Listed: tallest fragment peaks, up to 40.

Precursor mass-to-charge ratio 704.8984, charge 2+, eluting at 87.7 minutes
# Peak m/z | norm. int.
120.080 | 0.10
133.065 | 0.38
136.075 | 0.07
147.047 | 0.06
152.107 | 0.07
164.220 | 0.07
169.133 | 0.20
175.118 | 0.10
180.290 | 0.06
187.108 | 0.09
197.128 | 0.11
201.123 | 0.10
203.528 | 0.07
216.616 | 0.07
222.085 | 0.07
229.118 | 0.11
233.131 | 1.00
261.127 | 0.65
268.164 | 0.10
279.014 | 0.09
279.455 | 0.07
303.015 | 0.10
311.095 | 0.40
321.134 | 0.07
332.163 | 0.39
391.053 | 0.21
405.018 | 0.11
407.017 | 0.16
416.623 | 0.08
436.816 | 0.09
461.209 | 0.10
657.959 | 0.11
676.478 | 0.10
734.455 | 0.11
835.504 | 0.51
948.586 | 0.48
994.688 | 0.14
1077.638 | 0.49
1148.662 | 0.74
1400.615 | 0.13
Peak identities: 175.12 is y1; 734.46 is y6; 835.50 is y7; 948.59 is y8; 1077.64 is y9; 1148.66 is y10; 261.13 is b2; 332.16 is b3; 461.21 is b4; 197.13 is b2-CH4SO; 268.16 is b3-CH4SO; 233.13 is a2; 136.08 is imm. Y
Possible sequences:
1) M(ox)LAELTALVLYR (prob. 0.99)
Elemental formula: C64H109N15O18S
Precursor mass error: +1.9 ppm
Matched intensity: 59%
Bond coverage: 6 of 11
Protein match: dTDP-4-dehydrorhamnose reductase (THSYN_05895, A0A2K8U4P8)
Position in protein: 208-219
Species: Candidatus Thiodictyon
Measured neutral mass: 1407.782 Da

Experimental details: Taxon: Candidatus Thiodictyon syntrophicum str. Cad16. The sample: strain: Cad16T; genome: GCA_002813775.1; material: cells from in situ dialysis bag culture; medium: autotrophic Pfennig's medium II; setting: Lake Cadagno chemocline, in situ. Enzyme used for proteolysis: trypsin. Recorded with HCD fragmentation (instrument: Q Exactive).